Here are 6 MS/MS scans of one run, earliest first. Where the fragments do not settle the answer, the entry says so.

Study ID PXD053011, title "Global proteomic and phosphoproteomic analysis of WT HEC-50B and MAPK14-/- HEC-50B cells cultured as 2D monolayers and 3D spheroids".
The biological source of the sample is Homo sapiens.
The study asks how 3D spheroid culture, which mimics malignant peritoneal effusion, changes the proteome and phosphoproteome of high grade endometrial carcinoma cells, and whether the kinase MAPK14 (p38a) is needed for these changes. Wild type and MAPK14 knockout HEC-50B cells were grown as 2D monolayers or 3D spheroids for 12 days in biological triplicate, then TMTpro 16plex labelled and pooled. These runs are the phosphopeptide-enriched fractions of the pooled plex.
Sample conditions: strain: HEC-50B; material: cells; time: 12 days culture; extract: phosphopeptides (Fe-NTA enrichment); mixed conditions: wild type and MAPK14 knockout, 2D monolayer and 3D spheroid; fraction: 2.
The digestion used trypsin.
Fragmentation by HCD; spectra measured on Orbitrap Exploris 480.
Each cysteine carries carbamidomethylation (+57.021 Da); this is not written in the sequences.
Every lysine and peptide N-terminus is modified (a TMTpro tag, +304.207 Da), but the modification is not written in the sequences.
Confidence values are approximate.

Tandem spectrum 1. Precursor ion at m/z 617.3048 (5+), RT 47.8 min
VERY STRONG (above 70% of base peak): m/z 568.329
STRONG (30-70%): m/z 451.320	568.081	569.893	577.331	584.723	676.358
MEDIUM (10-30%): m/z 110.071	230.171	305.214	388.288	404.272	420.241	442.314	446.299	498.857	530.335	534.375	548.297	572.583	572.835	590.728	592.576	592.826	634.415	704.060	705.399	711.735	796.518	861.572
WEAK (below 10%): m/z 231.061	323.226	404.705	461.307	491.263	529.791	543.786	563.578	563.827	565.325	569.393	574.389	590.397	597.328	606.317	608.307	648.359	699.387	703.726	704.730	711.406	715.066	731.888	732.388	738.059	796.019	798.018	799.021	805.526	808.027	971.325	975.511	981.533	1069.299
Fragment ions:
mz,ion
451.320,y1
442.314,y2^2
498.857,y3^2
534.375,y4^2
569.893,y5^2
634.415,y6^2
420.241,b1
548.297,b2
676.358,b3
648.359,a3
305.214,tag ion
Ranking:
1) DQQPS(+79.97)GSEGEDDDAEAALKK (weak, 45%)
2) DQQPSGS(+79.97)EGEDDDAEAALKK (weak, 40%)
The doubt is over which residue is modified.
From protein: THUMP domain-containing protein 1 (THUMPD1, Q9NXG2)
Protein positions: 82-101

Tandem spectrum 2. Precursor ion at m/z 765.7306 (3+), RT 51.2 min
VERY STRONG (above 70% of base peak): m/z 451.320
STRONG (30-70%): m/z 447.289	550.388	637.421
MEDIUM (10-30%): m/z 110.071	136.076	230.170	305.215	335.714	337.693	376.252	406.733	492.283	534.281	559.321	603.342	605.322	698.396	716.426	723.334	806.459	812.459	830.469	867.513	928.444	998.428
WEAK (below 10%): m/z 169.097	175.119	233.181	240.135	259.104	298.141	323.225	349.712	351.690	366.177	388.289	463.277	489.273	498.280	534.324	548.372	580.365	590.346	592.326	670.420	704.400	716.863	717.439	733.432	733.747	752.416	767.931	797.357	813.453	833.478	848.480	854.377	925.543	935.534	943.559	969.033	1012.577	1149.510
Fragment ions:
mz,ion
451.320,y1
550.388,y2
637.421,y3
867.513,y5
376.252,b1
447.289,b2
534.324,b3
928.444,b6
603.342,b4-H3PO4
716.426,b5-H3PO4
830.469,b6-H3PO4
943.559,b7-H3PO4
259.104,SNG internal
305.215,tag ion
Ranking:
1) AASS(+79.97)LNLSNGETESVK (strong, 95%)
Calculated mass: 2294.1652 Da
Precursor error: +2.1 ppm
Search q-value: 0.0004
From protein: Mitogen-activated protein kinase kinase kinase kinase 4 (MAP4K4, O95819)
Protein positions: 798-813
Order not fixed by the main ion series: S4-N6, L7-E11, T12-E13

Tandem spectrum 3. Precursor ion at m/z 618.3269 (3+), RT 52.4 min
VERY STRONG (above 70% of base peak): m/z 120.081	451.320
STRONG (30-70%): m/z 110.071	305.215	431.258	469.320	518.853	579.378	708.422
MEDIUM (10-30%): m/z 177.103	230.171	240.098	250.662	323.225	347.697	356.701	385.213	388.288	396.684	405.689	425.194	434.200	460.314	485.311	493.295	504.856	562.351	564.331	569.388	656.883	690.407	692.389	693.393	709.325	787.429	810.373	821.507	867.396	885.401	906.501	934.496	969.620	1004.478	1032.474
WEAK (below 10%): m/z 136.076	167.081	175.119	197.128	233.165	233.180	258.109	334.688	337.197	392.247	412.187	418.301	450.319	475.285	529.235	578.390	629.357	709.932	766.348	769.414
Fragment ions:
mz,ion
451.320,y1
579.378,y2
708.422,y3
821.507,y4
529.235,b2
885.401,b6
1032.474,b7
562.351,y2-NH3
690.407,y3-H2O
431.258,b2-H3PO4
629.357,b4-H3PO4
709.325,b4-H2O
810.373,b5-H2O
787.429,b6-H3PO4
867.396,b6-H2O
934.496,b7-H3PO4
1004.478,a7
240.098,EQ-H2O internal
258.109,EQ internal
120.081,imm(F)
305.215,tag ion
Ranking:
1) GS(+79.97)PTTGFIEQK (very strong, 99%)
Calculated mass: 1851.9629 Da
Precursor error: -2.2 ppm
From protein: Protein FAM83H (FAM83H, Q6ZRV2)
Protein positions: 891-901
Order not fixed by the main ion series: G1-S2, P3-G6

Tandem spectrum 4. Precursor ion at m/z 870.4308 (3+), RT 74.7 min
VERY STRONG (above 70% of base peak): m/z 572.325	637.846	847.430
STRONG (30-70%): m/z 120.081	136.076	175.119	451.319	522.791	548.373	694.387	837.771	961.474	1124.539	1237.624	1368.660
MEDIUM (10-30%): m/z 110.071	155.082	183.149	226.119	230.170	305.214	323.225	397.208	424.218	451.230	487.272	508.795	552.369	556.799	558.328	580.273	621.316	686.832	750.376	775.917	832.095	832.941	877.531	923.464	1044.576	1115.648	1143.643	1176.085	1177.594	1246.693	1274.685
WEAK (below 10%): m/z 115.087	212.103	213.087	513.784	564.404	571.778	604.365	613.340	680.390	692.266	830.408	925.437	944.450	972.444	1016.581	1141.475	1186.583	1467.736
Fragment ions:
mz,ion
175.119,y1
451.230,y3
226.119,y3^2
580.273,y4
750.376,y6
847.430,y7
424.218,y7^2
961.474,y8
1124.539,y9
1237.624,y10
1368.660,y11
1467.736,y12
571.778,b7^2
621.316,b8^2
686.832,b9^2
830.408,y7-NH3
944.450,y8-NH3
487.272,b6-H3PO4^2
1044.576,b7-H3PO4
522.791,b7-H3PO4^2
1143.643,b8-H3PO4
572.325,b8-H3PO4^2
1274.685,b9-H3PO4
637.846,b9-H3PO4^2
694.387,b10-H3PO4^2
775.917,b11-H3PO4^2
832.941,b12-H3PO4^2
837.771,precursor-H3PO4^3
155.082,PG internal
212.103,NP internal
397.208,PGLE internal
120.081,imm(F)
136.076,imm(Y)
305.214,tag ion
Ranking:
1) SRENLS(+79.97)AVMLYNPGLEFER (moderate, 80%)
2) S(+79.97)RENLSAVMLYNPGLEFER (very weak, 20%)
The doubt is over which residue is modified.
From protein: Kinesin-like protein KIF16B (KIF16B, Q96L93)
Protein positions: 582-600

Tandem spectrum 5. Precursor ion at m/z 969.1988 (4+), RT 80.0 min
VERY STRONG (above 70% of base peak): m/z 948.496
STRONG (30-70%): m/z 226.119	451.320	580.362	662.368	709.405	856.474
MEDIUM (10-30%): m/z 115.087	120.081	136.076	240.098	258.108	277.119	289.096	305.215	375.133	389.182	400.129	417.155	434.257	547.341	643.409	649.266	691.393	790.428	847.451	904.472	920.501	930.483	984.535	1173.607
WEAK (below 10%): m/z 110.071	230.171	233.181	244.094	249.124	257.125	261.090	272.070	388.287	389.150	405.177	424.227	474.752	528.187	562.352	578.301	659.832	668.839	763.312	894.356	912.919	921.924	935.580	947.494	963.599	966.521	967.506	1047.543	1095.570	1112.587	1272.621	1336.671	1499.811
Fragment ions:
mz,ion
451.320,y1
580.362,y2
709.405,y3
856.474,y4
984.535,y5
1112.587,y6
1272.621,y7
434.257,b1
547.341,b2
662.368,b3
790.428,b4
847.451,b5
948.496,b6
1173.607,b8
1336.671,b9
562.352,y2-H2O
691.393,y3-H2O
966.521,y5-H2O
967.506,y5-NH3
1095.570,y6-NH3
930.483,b6-H2O
920.501,a6
226.119,PQ internal
240.098,EQ-H2O internal
244.094,DQ internal
249.124,FE-CO internal
257.125,QQ internal
258.108,EQ internal
261.090,ME internal
277.119,FE internal
289.096,QC internal
375.133,MEN internal
389.150,MEQ internal
389.182,PQY internal
405.177,FEQ internal
417.155,QCQ internal
649.266,PQYME internal
763.312,PQYMEN internal
120.081,imm(F)
136.076,imm(Y)
305.215,tag ion
Ranking:
1) ELDQGTPQYMENMEQVFEQCQQFEEK (very strong, 99%)
Calculated mass: 3872.7829 Da
Precursor error: -4.3 ppm
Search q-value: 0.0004
From protein: Protein kinase C and casein kinase substrate in neurons protein 2 (PACSIN2, Q9UNF0)
Protein positions: 214-239
Order not fixed by the main ion series: P7-Q8, M10-Q19

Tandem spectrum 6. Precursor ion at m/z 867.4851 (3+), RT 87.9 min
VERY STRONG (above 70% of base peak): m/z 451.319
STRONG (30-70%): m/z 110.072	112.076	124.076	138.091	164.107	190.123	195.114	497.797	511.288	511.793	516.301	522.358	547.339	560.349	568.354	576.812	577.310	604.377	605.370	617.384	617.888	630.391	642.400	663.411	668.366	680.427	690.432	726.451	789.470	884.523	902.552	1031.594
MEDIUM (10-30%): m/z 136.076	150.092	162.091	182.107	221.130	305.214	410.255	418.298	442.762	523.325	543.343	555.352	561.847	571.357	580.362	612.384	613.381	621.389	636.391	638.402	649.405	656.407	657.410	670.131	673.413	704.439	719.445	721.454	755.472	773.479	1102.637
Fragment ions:
mz,ion
451.319,y1
522.358,y2
680.427,y4
547.339,b2
789.470,b4
902.552,b5
1031.594,b6
1102.637,b7
305.214,tag ion
Ranking:
1) ELLELEALSMAVESTGTAK (strong, 90%)
Calculated mass: 2599.4276 Da
Precursor error: +2.3 ppm
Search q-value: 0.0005
From protein: Major vault protein (MVP, Q14764)
Protein positions: 705-723
Order not fixed by the main ion series: E1-L2, L3-E4, L8-T15, G16-T17